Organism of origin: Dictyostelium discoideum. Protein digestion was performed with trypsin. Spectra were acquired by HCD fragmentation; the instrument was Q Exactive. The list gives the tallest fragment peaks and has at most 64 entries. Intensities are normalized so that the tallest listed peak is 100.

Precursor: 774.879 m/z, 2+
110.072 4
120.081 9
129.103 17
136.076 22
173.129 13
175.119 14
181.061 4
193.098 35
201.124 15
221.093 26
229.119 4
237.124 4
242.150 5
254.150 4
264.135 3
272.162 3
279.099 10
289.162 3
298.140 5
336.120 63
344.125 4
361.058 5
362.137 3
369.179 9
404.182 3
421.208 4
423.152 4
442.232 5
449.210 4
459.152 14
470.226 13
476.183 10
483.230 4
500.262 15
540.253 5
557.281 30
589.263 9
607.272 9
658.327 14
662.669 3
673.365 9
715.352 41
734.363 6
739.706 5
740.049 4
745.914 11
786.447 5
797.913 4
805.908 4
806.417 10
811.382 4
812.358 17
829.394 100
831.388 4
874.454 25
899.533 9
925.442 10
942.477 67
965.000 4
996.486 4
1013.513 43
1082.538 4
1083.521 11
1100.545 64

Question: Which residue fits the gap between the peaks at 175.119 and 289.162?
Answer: The gap is 114.043, which matches asparagine (N), residue mass 114.043.

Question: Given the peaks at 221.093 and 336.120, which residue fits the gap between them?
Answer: Observed 115.027, residue mass 115.027, matched to aspartate (D).

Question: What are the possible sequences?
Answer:
#1 GYDLSAINGTGPNNR, probability 99%

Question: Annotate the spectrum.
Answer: 829.39 y8; 942.48 y9; 1100.55 y11; 336.12 b3; 1013.51 y10; 715.35 y7; 193.10 a2; 557.28 y5; 221.09 b2; 136.08 Imm-Y; 812.36 y8-NH3; 201.12 LS internal; 500.26 y4; 658.33 y6; 175.12 y1; 173.13 LS-CO internal; 1083.52 y11-NH3; 925.44 y9-NH3; 279.10 YD internal; 607.27 b6; 589.26 b6-H2O; 540.25 y5-NH3; 449.21 b4; 229.12 DL internal; 483.23 y4-NH3; 996.49 y10-NH3; 811.38 y8-H2O; 1082.54 y11-H2O; 254.15 LSA-H2O internal; 421.21 a4; 289.16 y2; 272.16 LSA internal

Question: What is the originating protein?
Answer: Dihydrolipoyllysine-residue acetyltransferase component of pyruvate dehydrogenase complex, mitochondrial (pdhC, P36413), residues 355 to 369.